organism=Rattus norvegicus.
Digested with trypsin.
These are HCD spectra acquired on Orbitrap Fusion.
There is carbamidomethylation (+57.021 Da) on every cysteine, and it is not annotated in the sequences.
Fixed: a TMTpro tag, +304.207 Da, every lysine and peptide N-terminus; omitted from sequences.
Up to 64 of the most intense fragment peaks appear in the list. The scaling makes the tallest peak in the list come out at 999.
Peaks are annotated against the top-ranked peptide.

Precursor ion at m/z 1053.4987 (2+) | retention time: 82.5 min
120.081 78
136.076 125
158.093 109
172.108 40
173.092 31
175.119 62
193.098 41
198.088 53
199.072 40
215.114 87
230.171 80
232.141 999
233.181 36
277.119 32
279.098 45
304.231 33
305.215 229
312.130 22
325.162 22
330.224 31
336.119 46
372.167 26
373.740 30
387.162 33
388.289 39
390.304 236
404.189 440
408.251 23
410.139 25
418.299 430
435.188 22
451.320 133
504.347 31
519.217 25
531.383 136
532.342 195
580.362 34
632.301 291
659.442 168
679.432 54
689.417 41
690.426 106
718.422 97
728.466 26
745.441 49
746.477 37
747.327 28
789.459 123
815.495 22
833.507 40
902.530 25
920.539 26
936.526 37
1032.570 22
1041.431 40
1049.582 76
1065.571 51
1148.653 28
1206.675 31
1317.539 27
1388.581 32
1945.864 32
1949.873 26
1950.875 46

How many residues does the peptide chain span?
It has 15 residues.

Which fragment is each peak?
  175.119 y1+ +R
  232.141 y2+ +G
  404.189 y4+ +GD
  519.217 y5+ +D
  632.301 y6+ +L
  747.327 y7+ +D
  1041.431 y9+ +MY
  1317.539 y11+ +FE
  1388.581 y12+ +A
  418.299 b1+ +L
  532.342 b2+ +N
  718.422 b3+ +W
  789.459 b4+ +A
  936.526 b5+ +F
  1065.571 b6+ +E
  158.093 y1-NH3+
  215.114 y2-NH3+
  387.162 y4-NH3+
  390.304 a1+
  504.347 a2+
  690.426 a3+
  277.119 FE internal
  279.098 YD internal
  372.167 NWA internal
  410.139 MYD internal
  120.081 imm. F
  136.076 imm. Y
  305.215 intact tag

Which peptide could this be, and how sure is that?
LNWAFEMYDLDGDGR - 99%
Apparently also in the isolation window: ILQSSSEVGYDAM(ox)LGDFVNMVEK/3 at m/z 1052.88, with y1+ 451.320, b2+ 531.383, y2+ 580.362, b3+ 659.442, y3+ 679.432, b4+ 746.477, b5+ 833.507, b6+ 920.539, b7+ 1049.582, b8+ 1148.653